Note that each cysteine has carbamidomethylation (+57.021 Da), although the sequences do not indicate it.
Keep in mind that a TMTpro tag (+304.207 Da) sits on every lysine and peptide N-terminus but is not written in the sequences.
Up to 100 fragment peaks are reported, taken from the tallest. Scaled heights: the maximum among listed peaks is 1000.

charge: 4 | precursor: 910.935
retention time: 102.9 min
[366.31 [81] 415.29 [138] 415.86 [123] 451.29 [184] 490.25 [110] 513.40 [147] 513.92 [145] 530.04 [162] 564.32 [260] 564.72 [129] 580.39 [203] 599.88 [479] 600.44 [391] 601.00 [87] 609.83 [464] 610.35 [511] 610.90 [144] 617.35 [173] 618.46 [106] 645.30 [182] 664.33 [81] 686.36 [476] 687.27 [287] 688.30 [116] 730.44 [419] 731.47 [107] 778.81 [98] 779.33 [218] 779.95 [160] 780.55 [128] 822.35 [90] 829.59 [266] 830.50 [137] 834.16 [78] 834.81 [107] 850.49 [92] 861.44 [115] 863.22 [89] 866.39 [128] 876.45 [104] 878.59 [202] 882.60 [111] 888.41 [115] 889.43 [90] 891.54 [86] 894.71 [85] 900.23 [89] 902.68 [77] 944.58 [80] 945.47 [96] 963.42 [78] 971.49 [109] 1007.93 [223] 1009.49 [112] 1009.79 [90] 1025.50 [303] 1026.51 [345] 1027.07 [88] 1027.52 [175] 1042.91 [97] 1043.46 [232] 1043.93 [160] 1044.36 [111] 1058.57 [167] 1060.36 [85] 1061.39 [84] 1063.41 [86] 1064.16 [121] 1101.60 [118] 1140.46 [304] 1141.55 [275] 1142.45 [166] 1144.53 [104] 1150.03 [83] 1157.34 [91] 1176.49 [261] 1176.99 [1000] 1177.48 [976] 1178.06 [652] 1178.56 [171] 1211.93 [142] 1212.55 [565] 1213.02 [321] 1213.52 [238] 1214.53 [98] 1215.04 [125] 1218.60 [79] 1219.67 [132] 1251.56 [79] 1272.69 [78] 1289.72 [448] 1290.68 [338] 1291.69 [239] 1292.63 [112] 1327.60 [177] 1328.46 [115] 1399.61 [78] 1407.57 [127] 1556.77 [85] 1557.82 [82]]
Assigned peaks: y4 at 490.25; y6 at 686.36; y9 at 1025.50; y9++ at 513.40; y10 at 1140.46; y16++ at 963.42; y17++ at 1042.91; y20++ at 1176.99; b4 at 617.35; b5 at 730.44; b6 at 829.59; b7 at 944.58; b8 at 1058.57; b9 at 1218.60; b9++ at 609.83; b10 at 1289.72; b13 at 1556.77; b20++ at 1251.56; b10-NH3 at 1272.69; b5 isotope at 731.47; b6 isotope at 830.50; y10 isotope at 1141.55; b10 isotope at 1290.68; b13 isotope at 1557.82
ID: ALGALVDNCAPGLCPDWEAWDPNQPVEN[+0.9840]AR
Confidence in the match: 80%

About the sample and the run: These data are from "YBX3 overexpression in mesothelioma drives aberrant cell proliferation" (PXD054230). Species sampled: Homo sapiens. Experimental condition: material: cultured cells; mixed conditions: mesothelioma patient-derived cell lines 7T, 8T, 13T and healthy primary control cells. Protease used: trypsin. Spectra from Orbitrap Fusion Lumos, fragmentation method CID. Fragment m/z values are accurate only to about 0.5.